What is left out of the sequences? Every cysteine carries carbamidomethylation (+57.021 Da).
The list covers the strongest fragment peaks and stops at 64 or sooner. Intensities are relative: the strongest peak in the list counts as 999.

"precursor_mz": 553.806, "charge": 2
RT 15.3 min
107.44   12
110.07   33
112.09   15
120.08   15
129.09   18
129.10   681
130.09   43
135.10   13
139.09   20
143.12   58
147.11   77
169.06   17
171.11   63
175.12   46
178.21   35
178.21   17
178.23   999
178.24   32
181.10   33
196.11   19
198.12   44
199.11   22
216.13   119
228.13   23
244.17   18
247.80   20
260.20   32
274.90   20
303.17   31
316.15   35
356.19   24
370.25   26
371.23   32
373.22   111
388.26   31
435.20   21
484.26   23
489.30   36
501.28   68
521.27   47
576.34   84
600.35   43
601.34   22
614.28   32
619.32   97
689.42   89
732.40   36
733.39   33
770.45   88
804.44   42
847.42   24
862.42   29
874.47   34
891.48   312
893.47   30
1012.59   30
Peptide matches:
1) SKSDLSTQLK, probability 99%
Theoretical neutral mass: 1105.5979 Da
Intensity explained: 45%
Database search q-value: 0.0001
Precursor neutral mass: 1105.597 Da
Residues the ladder does not order: S1-K2
Ion assignments: y1-H2O 129.10 | y1-NH3 130.09 | y1 147.11 | b2-H2O 198.12 | b2-NH3 199.11 | b2 216.13 | y2 260.20 | b3 303.17 | internal-SDL 316.15 | y3-H2O 370.25 | y3-NH3 371.23 | y3 388.26 | y4 489.30 | y9-H2O++ 501.28 | y5 576.34 | y6 689.42 | y7 804.44 | b8 847.42 | y8 891.48

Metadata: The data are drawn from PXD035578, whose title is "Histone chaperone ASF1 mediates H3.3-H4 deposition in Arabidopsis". Source species: Arabidopsis thaliana. The study asks whether the Arabidopsis histone chaperone ASF1 works with the HIRA (H3.3) or CAF-1 (H3.1) deposition pathway. Immunoprecipitation-mass spectrometry of tagged ASF1A and ASF1B from inflorescences identified interacting proteins, alongside genetic, chromatin and transcriptomic analyses of asf1 mutants. Sample details: strain: Col-0; method: IP-MS, 140 min gradient, Orbitrap. Proteins were digested with trypsin. For these spectra the fragmentation method was HCD.